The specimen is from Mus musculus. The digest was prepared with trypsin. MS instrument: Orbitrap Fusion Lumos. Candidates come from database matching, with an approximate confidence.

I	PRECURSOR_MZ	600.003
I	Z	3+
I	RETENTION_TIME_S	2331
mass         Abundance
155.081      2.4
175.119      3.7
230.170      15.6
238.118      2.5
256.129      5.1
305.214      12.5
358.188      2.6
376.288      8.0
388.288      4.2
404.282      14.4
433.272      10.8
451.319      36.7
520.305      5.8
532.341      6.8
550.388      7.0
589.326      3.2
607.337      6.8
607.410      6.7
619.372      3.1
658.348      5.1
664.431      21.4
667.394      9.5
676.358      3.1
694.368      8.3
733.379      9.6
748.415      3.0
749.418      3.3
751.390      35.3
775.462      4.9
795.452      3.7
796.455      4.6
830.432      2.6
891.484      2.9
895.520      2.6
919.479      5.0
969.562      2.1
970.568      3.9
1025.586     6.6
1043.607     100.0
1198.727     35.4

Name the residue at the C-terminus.
Lysine, K.

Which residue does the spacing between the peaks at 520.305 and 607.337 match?
Gap of 87.032 observed, consistent with residue mass 87.032 for serine (S).

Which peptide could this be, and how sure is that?
[+304.2071]-QSSSGPASQGGVK[+304.2071] 0.99

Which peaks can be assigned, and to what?
y1 451.319, y2 550.388, y3 607.410, y4 664.431, b1 433.272, b2 520.305, b3 607.337, b4 694.368, b5 751.390, b7 919.479, y5-NH3 775.462, b3-H2O 589.326, b4-H2O 676.358, b5-H2O 733.379, b6-H2O 830.432, a7 891.484, internal PAS-H2O 238.118, internal PAS 256.129, cleaved tag 305.214

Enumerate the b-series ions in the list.
b1, b2, b3, b4, b5 and b7.